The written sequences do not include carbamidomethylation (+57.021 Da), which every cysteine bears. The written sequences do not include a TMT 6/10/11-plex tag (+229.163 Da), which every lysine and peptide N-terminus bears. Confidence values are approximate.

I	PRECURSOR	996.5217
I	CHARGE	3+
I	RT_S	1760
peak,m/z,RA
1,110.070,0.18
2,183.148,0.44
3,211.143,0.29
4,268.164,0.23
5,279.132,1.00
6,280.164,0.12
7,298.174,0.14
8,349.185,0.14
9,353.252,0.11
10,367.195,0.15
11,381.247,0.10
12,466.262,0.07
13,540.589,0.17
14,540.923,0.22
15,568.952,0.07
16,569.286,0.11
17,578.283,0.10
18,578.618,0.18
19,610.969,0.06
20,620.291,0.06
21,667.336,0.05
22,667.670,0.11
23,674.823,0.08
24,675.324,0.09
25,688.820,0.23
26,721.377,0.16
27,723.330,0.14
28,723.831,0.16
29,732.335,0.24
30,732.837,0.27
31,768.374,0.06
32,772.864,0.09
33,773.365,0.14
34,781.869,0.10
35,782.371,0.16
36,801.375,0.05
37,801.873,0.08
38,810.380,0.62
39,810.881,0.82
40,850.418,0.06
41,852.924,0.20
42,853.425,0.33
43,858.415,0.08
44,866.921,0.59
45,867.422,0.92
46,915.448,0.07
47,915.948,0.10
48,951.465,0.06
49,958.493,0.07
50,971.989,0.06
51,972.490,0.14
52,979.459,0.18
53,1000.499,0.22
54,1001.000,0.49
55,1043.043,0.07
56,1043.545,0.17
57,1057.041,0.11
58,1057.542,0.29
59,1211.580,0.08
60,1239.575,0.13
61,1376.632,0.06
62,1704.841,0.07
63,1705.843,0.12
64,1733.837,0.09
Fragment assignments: 279.132 -> y2; 721.377 -> b4; 850.418 -> b5; 979.459 -> b6; 1239.575 -> b8; 620.291 -> b8 2+; 1376.632 -> b9; 688.820 -> b9 2+; 732.335 -> b10 2+; 781.869 -> b11 2+; 810.380 -> b12 2+; 866.921 -> b13 2+; 915.448 -> b14 2+; 971.989 -> b15 2+; 1000.499 -> b16 2+; 1057.041 -> b17 2+; 723.330 -> b10-H2O 2+; 772.864 -> b11-H2O 2+; 801.375 -> b12-H2O 2+; 801.873 -> b12-NH3 2+; 858.415 -> b13-NH3 2+; 951.465 -> a6; 1211.580 -> a8; 268.164 -> internal-GLP; 280.164 -> internal-PLS-H2O; 298.174 -> internal-PLS; 381.247 -> internal-GLPI; 110.070 -> Imm-H; 723.831 -> b10-H2O 2+ iso1; 732.837 -> b10 2+ iso1; 773.365 -> b11-H2O 2+ iso1; 782.371 -> b11 2+ iso1; 810.881 -> b12 2+ iso1; 867.422 -> b13 2+ iso1; 915.948 -> b14 2+ iso1; 972.490 -> b15 2+ iso1; 1001.000 -> b16 2+ iso1
ID: YRGDEEPYHSVGLPIGLPLSSVIPY
Match confidence: very high
Elemental formula: C136[13C]4H212N31[15N]O40; Calculated mass: 2986.5643 Da; Mass error: -7.0 ppm; Share of listed intensity explained: 68%; Cleavage: one end was not made by the enzyme

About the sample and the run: Digestion: trypsin. Which fragmentation method? HCD.